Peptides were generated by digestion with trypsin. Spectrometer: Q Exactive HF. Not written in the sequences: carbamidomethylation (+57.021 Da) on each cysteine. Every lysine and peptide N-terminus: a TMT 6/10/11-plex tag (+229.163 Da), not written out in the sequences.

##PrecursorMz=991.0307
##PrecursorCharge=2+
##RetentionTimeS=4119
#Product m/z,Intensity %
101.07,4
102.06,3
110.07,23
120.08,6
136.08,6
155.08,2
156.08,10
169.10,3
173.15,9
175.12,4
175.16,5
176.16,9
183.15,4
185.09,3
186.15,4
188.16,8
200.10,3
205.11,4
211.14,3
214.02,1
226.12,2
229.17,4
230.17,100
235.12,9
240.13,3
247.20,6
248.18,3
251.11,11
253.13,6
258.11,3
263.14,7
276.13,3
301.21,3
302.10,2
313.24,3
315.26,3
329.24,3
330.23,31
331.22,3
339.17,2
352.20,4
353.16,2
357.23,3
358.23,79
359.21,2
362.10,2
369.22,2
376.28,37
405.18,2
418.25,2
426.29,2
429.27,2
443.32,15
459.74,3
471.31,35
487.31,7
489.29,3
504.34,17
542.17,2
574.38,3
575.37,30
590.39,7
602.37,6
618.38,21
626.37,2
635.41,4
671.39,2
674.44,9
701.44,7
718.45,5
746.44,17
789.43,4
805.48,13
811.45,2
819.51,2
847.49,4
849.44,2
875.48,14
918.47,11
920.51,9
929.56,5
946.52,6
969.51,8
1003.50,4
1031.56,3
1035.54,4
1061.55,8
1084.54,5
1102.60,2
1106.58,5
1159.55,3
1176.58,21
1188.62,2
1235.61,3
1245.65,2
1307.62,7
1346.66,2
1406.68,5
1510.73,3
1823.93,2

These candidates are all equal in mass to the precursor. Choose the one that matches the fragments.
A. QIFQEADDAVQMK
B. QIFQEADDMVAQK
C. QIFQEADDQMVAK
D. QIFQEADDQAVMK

B, which is QIFQEADDMVAQK.

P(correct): 99%
Fragment matches:
* 376.28 = y1
* 504.34 = y2
* 575.37 = y3
* 674.44 = y4
* 805.48 = y5
* 920.51 = y6
* 1035.54 = y7
* 1106.58 = y8
* 1235.61 = y9
* 1510.73 = y11
* 358.23 = b1
* 471.31 = b2
* 618.38 = b3
* 746.44 = b4
* 875.48 = b5
* 946.52 = b6
* 1061.55 = b7
* 1176.58 = b8
* 1307.62 = b9
* 1406.68 = b10
* 487.31 = y2-NH3
* 1346.66 = y10-NH3
* 1159.55 = b8-NH3
* 330.23 = a1
* 443.32 = a2
* 590.39 = a3
* 718.45 = a4
* 847.49 = a5
* 200.10 = internal AQ
* 258.11 = internal QE
* 276.13 = internal FQ
* 302.10 = internal ADD
* 362.10 = internal DDM
* 405.18 = internal FQE
* 101.07 = immonium Q
* 102.06 = immonium E
* 120.08 = immonium F
* 230.17 = cleaved tag